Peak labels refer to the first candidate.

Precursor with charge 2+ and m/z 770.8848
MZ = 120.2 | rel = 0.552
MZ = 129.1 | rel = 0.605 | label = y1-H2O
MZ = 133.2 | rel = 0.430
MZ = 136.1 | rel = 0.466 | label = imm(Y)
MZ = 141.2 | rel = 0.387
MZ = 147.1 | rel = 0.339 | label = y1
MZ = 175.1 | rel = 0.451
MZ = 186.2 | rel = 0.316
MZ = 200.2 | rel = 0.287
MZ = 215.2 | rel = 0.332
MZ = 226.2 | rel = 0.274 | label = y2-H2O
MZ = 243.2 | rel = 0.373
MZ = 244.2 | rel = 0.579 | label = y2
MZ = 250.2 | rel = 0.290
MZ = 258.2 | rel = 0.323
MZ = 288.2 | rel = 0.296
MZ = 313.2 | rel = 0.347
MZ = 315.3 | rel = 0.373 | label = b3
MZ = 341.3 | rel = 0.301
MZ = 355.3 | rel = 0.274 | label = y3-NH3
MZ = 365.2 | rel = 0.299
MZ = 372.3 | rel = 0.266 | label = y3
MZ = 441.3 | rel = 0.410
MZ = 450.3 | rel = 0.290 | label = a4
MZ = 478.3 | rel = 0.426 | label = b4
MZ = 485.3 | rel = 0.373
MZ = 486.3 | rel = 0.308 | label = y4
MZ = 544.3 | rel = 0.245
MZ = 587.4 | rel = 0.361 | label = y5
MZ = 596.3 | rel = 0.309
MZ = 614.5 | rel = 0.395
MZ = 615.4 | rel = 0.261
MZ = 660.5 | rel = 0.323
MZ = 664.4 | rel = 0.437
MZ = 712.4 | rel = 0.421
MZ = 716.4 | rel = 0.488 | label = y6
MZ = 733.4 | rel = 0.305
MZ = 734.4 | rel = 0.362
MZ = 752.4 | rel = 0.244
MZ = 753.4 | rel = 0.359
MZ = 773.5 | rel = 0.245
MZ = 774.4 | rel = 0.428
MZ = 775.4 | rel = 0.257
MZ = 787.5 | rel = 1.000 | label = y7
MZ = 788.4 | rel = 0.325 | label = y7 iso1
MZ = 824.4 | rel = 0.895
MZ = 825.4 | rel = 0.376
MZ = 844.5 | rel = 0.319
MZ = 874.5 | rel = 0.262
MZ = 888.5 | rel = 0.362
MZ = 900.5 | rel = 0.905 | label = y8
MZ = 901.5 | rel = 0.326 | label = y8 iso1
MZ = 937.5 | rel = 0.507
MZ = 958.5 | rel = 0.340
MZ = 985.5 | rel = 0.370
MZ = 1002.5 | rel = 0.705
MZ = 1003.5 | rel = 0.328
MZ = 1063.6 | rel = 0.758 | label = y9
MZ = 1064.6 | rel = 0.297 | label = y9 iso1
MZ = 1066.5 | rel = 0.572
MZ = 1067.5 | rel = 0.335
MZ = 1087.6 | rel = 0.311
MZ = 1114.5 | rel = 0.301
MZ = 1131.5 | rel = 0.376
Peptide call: LSNYYIAETNQPK [confident, 99%]
Chemical formula: C69H105N17O23
Precursor mass error: -1.2 ppm
Bonds covered: 10 of 12
Protein: CYTH domain-containing protein (A0A913XU97)
Position in protein: 71-83
Measured neutral mass: 1539.755 Da
Order not shown by the fragments: L1-N3

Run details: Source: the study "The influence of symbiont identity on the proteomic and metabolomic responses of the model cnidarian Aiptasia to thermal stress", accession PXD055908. The origin of the sample is Exaiptasia diaphana. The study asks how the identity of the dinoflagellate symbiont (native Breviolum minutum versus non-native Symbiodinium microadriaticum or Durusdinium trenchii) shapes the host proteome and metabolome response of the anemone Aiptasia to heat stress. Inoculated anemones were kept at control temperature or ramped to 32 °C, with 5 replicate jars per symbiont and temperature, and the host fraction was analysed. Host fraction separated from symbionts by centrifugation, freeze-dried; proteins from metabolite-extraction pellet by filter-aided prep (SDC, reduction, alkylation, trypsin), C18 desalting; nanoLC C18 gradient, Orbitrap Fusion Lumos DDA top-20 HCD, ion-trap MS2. Protein digestion was performed with trypsin. Spectra from Orbitrap Fusion Lumos, fragmentation method HCD. Fragments were measured at unit resolution, so match them within 0.5 m/z.